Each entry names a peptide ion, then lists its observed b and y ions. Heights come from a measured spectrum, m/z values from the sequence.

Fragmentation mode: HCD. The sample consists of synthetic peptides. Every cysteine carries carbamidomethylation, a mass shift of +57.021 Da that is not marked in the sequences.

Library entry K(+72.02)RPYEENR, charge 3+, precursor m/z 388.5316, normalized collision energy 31
	145.0846 ; intensité 1 (y2^2+)
	175.1190 ; intensité 33 (y1)
	179.1159 ; intensité 21 (b2^2+)
	227.6423 ; intensité 2 (b3^2+)
	274.1272 ; intensité 1 (y4^2+)
	289.1619 ; intensité 65 (y2)
	355.6588 ; intensité 1 (y5^2+)
	357.2245 ; intensité 75 (b2)
	373.6952 ; intensité 15 (b5^2+)
	404.1852 ; intensité 15 (y6^2+)
	418.2045 ; intensité 100 (y3)
	438.2165 ; intensité 2 (b6^2+)
	454.2773 ; intensité 8 (b3)
	482.2358 ; intensité 27 (y7^2+)
	495.2380 ; intensité 1 (b7^2+)
	547.2471 ; intensité 72 (y4)
	617.3406 ; intensité 64 (b4)
	710.3104 ; intensité 29 (y5)
	746.3832 ; intensité 15 (b5)
	807.3632 ; intensité 8 (y6)
	875.4258 ; intensité 1 (b6)

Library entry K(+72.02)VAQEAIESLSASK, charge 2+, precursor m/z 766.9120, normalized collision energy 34
	147.1128 ; intensité 100 (y1)
	234.1448 ; intensité 21 (y2)
	300.1918 ; intensité 40 (b2)
	371.2289 ; intensité 45 (b3)
	392.2140 ; intensité 19 (y4)
	592.3301 ; intensité 22 (y6)
	834.4567 ; intensité 20 (y8)
	1034.5364 ; intensité 21 (y10)
	1233.6321 ; intensité 34 (y12)

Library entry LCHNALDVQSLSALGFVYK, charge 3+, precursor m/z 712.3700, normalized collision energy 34
	147.1128 ; intensité 56 (y1)
	310.1761 ; intensité 45 (y2)
	409.2445 ; intensité 30 (y3)
	412.6896 ; intensité 32 (b7^2+)
	462.2238 ; intensité 13 (b8^2+)
	525.2238 ; intensité 20 (b4)
	556.3130 ; intensité 21 (y4)
	569.7691 ; intensité 11 (b10^2+)
	596.2609 ; intensité 38 (b5)
	613.3344 ; intensité 47 (y5)
	709.3450 ; intensité 19 (b6)
	726.4185 ; intensité 33 (y6)
	797.4556 ; intensité 40 (y7)
	824.3719 ; intensité 100 (b7)
	884.4876 ; intensité 97 (y8)
	923.4404 ; intensité 46 (b8)
	997.5717 ; intensité 23 (y9)
	1051.4989 ; intensité 18 (b9)
	1084.6038 ; intensité 58 (y10)

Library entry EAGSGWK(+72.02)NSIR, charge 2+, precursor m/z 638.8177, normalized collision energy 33
	175.1190 ; intensité 44 (y1)
	201.0870 ; intensité 5 (b2)
	258.1085 ; intensité 10 (b3)
	288.2030 ; intensité 7 (y2)
	375.2350 ; intensité 12 (y3)
	438.2403 ; intensité 8 (y6^2+)
	489.2780 ; intensité 32 (y4)
	538.7778 ; intensité 35 (y9^2+)
	689.3940 ; intensité 31 (y5)
	875.4734 ; intensité 19 (y6)
	932.4948 ; intensité 35 (y7)
	1019.5269 ; intensité 8 (y8)
	1076.5483 ; intensité 100 (y9)

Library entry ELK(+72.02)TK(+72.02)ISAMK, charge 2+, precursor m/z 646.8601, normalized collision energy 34
	147.1128 ; intensité 33 (y1)
	243.1339 ; intensité 8 (b2)
	278.1533 ; intensité 20 (y2)
	349.1904 ; intensité 21 (y3)
	436.2224 ; intensité 65 (y4)
	443.2500 ; intensité 18 (b3)
	525.7968 ; intensité 19 (y8^2+)
	544.2977 ; intensité 2 (b4)
	549.3065 ; intensité 43 (y5)
	749.4226 ; intensité 47 (y6)
	850.4703 ; intensité 100 (y7)
	1050.5863 ; intensité 38 (y8)

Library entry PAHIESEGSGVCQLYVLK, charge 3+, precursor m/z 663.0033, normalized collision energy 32
	147.1128 ; intensité 100 (y1)
	169.0972 ; intensité 16 (b2)
	260.1969 ; intensité 41 (y2)
	306.1561 ; intensité 9 (b3)
	359.2653 ; intensité 14 (y3)
	382.2393 ; intensité 15 (y6^2+)
	419.2401 ; intensité 33 (b4)
	454.7090 ; intensité 3 (b9^2+)
	462.2546 ; intensité 11 (y7^2+)
	483.2198 ; intensité 18 (b10^2+)
	522.3286 ; intensité 16 (y4)
	532.7540 ; intensité 1 (b11^2+)
	540.2995 ; intensité 6 (y9^2+)
	548.2827 ; intensité 29 (b5)
	635.3148 ; intensité 48 (b6)
	635.4127 ; intensité 23 (y5)
	720.3636 ; intensité 3 (y13^2+)
	733.3406 ; intensité 3 (b14^2+)
	763.4713 ; intensité 11 (y6)
	821.3788 ; intensité 9 (b8)
	841.4269 ; intensité 1 (y15^2+)
	909.9564 ; intensité 1 (y16^2+)
	923.5019 ; intensité 61 (y7)
	965.4323 ; intensité 58 (b10)
	1022.5703 ; intensité 6 (y8)
	1064.5007 ; intensité 10 (b11)
	1079.5918 ; intensité 7 (y9)
	1166.6238 ; intensité 3 (y10)
	1224.5314 ; intensité 2 (b12)
	1352.5900 ; intensité 7 (b13)

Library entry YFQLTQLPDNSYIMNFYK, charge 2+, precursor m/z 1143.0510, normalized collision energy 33
	147.1128 ; intensité 12 (y1)
	310.1761 ; intensité 25 (y2)
	311.1390 ; intensité 52 (b2)
	439.1976 ; intensité 88 (b3)
	457.2445 ; intensité 22 (y3)
	552.2817 ; intensité 19 (b4)
	571.2875 ; intensité 36 (y4)
	653.3293 ; intensité 9 (b5)
	702.3279 ; intensité 61 (y5)
	781.3879 ; intensité 7 (b6)
	815.4120 ; intensité 31 (y6)
	894.4720 ; intensité 6 (b7)
	978.4753 ; intensité 12 (y7)
	1065.5073 ; intensité 7 (y8)
	1179.5503 ; intensité 18 (y9)
	1294.5773 ; intensité 7 (y10)
	1391.6300 ; intensité 100 (y11)
	1470.6899 ; intensité 1 (b12)
	1504.7141 ; intensité 20 (y12)
	1632.7727 ; intensité 3 (y13)
	1733.8203 ; intensité 7 (y14)
	1846.9044 ; intensité 3 (y15)

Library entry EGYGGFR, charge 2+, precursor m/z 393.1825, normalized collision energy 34
	175.1190 ; intensité 28 (y1)
	187.0713 ; intensité 3 (b2)
	300.1505 ; intensité 1 (y5^2+)
	322.1874 ; intensité 8 (y2)
	379.2088 ; intensité 26 (y3)
	436.2303 ; intensité 100 (y4)
	599.2936 ; intensité 13 (y5)
	656.3151 ; intensité 8 (y6)

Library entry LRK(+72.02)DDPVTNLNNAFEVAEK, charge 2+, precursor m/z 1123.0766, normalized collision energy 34
	147.1128 ; intensité 10 (y1)
	270.1924 ; intensité 3 (b2)
	276.1554 ; intensité 9 (y2)
	347.1925 ; intensité 20 (y3)
	446.2609 ; intensité 14 (y4)
	556.2908 ; intensité 3 (b9^2+)
	575.3035 ; intensité 7 (y5)
	585.3355 ; intensité 17 (b4)
	700.3624 ; intensité 100 (b5)
	722.3719 ; intensité 9 (y6)
	726.8757 ; intensité 8 (b12^2+)
	762.3943 ; intensité 20 (b13^2+)
	793.4091 ; intensité 5 (y7)
	896.4836 ; intensité 14 (b7)
	900.4498 ; intensité 5 (b15^2+)
	907.4520 ; intensité 5 (y8)
	997.5313 ; intensité 6 (b8)
	1021.4949 ; intensité 4 (y9)
	1111.5742 ; intensité 8 (b9)
	1224.6583 ; intensité 8 (b10)
	1338.7012 ; intensité 10 (b11)
	1349.6696 ; intensité 5 (y12)
	1452.7441 ; intensité 5 (b12)
	1523.7812 ; intensité 6 (b13)
	1545.7908 ; intensité 15 (y14)
	1660.8177 ; intensité 3 (y15)
	1670.8496 ; intensité 4 (b14)
	1799.8922 ; intensité 10 (b15)

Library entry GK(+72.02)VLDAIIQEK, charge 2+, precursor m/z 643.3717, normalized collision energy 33
	147.1128 ; intensité 10 (y1)
	258.1448 ; intensité 100 (b2)
	276.1554 ; intensité 8 (y2)
	357.2133 ; intensité 29 (b3)
	404.2140 ; intensité 16 (y3)
	470.2973 ; intensité 2 (b4)
	517.2980 ; intensité 26 (y4)
	630.3821 ; intensité 8 (y5)
	656.3614 ; intensité 2 (b6)
	701.4192 ; intensité 16 (y6)
	816.4462 ; intensité 29 (y7)
	929.5302 ; intensité 50 (y8)
	1028.5986 ; intensité 39 (y9)

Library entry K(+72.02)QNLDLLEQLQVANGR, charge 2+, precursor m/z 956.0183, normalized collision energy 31
	175.1190 ; intensité 100 (y1)
	329.1819 ; intensité 76 (b2)
	417.2205 ; intensité 81 (y4)
	443.2249 ; intensité 33 (b3)
	516.2889 ; intensité 25 (y5)
	556.3090 ; intensité 22 (b4)
	757.4315 ; intensité 24 (y7)
	840.4518 ; intensité 8 (b14^2+)
	885.4901 ; intensité 22 (y8)
	1014.5327 ; intensité 56 (y9)
	1127.6167 ; intensité 23 (y10)
	1154.6052 ; intensité 13 (b9)
	1267.6892 ; intensité 2 (b10)
	1468.8118 ; intensité 1 (y13)
	1494.8163 ; intensité 3 (b12)
	1582.8547 ; intensité 13 (y14)
	1736.9177 ; intensité 4 (b15)

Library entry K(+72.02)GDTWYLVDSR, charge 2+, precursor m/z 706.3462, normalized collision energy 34
	175.1190 ; intensité 20 (y1)
	258.1448 ; intensité 26 (b2)
	262.1510 ; intensité 100 (y2)
	373.1718 ; intensité 46 (b3)
	377.1779 ; intensité 31 (y3)
	474.2195 ; intensité 13 (b4)
	476.2463 ; intensité 24 (y4)
	575.7744 ; intensité 1 (b9^2+)
	589.3304 ; intensité 45 (y5)
	606.2882 ; intensité 2 (y10^2+)
	660.2988 ; intensité 3 (b5)
	752.3937 ; intensité 80 (y6)
	823.3621 ; intensité 2 (b6)
	938.4730 ; intensité 54 (y7)
	1039.5208 ; intensité 45 (y8)
	1154.5476 ; intensité 30 (y9)
	1211.5691 ; intensité 44 (y10)

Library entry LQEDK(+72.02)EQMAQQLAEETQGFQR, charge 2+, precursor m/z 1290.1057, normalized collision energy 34
	175.1190 ; intensité 100 (y1)
	242.1499 ; intensité 51 (b2)
	507.2674 ; intensité 47 (y4)
	865.4163 ; intensité 54 (y7)
	1065.4865 ; intensité 55 (b18^2+)
	1065.4960 ; intensité 55 (y9)
	1178.5801 ; intensité 48 (y10)
	1505.7343 ; intensité 68 (y13)